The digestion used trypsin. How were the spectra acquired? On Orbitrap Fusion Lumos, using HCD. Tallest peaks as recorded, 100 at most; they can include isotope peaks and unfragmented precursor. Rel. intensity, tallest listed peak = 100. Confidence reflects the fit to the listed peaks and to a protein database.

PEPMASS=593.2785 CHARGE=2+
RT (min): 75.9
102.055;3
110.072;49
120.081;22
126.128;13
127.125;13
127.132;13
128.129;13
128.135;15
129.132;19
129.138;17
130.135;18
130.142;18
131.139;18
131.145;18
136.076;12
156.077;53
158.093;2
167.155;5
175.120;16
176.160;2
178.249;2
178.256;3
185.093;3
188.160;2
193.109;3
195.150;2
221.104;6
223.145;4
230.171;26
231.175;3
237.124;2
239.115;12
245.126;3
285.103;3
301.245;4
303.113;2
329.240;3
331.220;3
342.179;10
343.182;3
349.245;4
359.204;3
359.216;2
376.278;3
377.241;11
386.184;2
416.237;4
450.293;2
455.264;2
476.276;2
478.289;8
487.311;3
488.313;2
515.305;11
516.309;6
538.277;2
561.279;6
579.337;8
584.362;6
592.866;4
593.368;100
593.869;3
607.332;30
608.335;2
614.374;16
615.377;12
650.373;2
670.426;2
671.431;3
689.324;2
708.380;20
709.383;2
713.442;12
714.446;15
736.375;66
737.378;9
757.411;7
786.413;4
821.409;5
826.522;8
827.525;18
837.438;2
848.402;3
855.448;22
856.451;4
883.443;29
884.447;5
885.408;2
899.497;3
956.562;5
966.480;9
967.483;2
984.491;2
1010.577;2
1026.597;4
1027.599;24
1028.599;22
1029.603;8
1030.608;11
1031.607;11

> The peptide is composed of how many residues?
7 residues.

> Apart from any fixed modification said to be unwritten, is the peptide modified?
Yes, it carries a TMT 6/10/11-plex tag on the N-terminus and oxidation on M6.

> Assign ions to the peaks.
156.077 = y1 +H, 303.113 = y2 +M[Oxidation], 377.241 = b1 +[TMT6plex]-F, 478.289 = b2 +T, 607.332 = b3 +E, 736.375 = b4 +E, 883.443 = b5 +F, 239.115 = y2-CH4SO, 285.103 = y2-H2O, 386.184 = y3-CH4SO, 966.480 = b6-CH4SO, 349.245 = a1, 450.293 = a2, 579.337 = a3, 708.380 = a4, 855.448 = a5, 561.279 = precursor-CH4SO++, 102.055 = E immonium, 110.072 = H immonium, 120.081 = F immonium, 230.171 = cleaved tag, 126.128 = tag reporter, 127.125 = tag reporter, 127.132 = tag reporter, 128.129 = tag reporter, 128.135 = tag reporter, 129.132 = tag reporter, 129.138 = tag reporter, 130.135 = tag reporter, 130.142 = tag reporter, 131.139 = tag reporter, 131.145 = tag reporter, 231.175 = cleaved tag M+1, 608.335 = b3 M+1, 709.383 = a4 M+1, 737.378 = b4 M+1, 856.451 = a5 M+1, 884.447 = b5 M+1, 967.483 = b6-CH4SO M+1

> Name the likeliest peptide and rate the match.
- [TMT6plex]-FTEEFM[Oxidation]H, very strong, 99%